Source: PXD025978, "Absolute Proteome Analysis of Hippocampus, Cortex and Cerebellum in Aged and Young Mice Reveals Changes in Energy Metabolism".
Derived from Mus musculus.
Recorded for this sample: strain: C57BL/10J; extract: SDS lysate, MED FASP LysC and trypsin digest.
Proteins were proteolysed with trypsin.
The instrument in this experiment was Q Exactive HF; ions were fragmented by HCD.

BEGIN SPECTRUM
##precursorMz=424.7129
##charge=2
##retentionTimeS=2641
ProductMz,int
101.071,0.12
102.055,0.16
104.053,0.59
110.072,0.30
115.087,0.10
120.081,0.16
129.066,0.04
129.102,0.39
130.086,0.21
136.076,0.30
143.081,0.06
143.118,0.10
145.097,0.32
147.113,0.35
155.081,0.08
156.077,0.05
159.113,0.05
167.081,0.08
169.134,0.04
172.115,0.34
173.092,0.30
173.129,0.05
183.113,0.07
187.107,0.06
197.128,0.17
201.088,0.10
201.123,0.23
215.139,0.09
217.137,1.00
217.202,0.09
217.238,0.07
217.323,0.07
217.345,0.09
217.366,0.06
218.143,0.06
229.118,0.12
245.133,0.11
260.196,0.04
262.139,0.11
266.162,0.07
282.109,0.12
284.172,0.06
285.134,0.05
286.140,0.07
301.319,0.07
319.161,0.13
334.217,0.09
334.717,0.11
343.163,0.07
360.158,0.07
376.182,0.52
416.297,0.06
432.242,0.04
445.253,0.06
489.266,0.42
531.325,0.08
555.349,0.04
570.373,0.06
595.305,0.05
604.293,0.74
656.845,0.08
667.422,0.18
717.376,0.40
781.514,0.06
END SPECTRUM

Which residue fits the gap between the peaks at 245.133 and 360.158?
Delta = 115.025; match: aspartate (D) (residue mass 115.027).

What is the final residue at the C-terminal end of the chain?
It is lysine (K).

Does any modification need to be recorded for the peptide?
No modification to report.

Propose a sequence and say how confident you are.
MLDIGGDK 99%

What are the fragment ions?
imm. M (104.053) | y1-H2O (129.102) | y1-NH3 (130.086) | y1 (147.113) | LD-CO internal (201.123) | a2 (217.137) | LD internal (229.118) | b2 (245.133) | y2 (262.139) | DIG internal (286.140) | y3 (319.161) | DIGG internal (343.163) | b3 (360.158) | y4 (376.182) | y5 (489.266) | y6 (604.293) | y7 (717.376)

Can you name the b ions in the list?
b2 and b3.

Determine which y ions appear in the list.
y1, y2, y3, y4, y5, y6 and y7.